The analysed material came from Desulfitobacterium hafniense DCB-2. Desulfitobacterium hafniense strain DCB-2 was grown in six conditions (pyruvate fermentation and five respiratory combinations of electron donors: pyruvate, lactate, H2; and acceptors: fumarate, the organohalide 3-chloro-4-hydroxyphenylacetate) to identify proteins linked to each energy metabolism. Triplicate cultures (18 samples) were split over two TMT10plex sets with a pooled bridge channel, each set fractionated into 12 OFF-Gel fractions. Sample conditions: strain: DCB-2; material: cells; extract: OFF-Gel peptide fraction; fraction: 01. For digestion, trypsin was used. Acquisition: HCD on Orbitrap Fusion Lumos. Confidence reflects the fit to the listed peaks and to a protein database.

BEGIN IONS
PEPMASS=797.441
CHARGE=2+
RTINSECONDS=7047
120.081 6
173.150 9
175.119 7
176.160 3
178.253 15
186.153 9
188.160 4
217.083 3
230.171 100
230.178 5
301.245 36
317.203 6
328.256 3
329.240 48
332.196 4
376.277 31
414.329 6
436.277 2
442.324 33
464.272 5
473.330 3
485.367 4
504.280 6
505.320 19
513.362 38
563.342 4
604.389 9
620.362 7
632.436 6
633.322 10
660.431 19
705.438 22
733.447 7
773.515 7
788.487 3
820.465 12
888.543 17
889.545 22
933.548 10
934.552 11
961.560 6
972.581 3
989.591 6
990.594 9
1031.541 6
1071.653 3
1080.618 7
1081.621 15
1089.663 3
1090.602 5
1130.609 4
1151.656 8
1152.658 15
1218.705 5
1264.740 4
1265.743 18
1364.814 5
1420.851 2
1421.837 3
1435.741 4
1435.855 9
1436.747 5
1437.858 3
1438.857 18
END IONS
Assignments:
* 175.12 = y1 +R
* 504.28 = y4 +LSE
* 633.32 = y5 +E
* 1031.54 = y9
* 1130.61 = y10 +V
* 317.20 = b1 +(tmt)-S
* 464.27 = b2 +F
* 563.34 = b3 +V
* 620.36 = b4 +G
* 733.45 = b5 +L
* 961.56 = b7 +ID
* 1090.60 = b8 +E
* 436.28 = a2
* 120.08 = immonium F
* 230.17 = intact tag
Proposed sequence: (tmt)-SFVGLIDELSER
Chance of being right: 0.90
Molecular formula: C68[13C]4H117N16[15N]O23 | Theoretical neutral mass: 1592.8613 Da | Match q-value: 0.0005 | Protein's organism: Desulfitobacterium hafniense | Cleavage: one end was not made by the enzyme | Residues the ladder does not order: I6-D7, L9-E11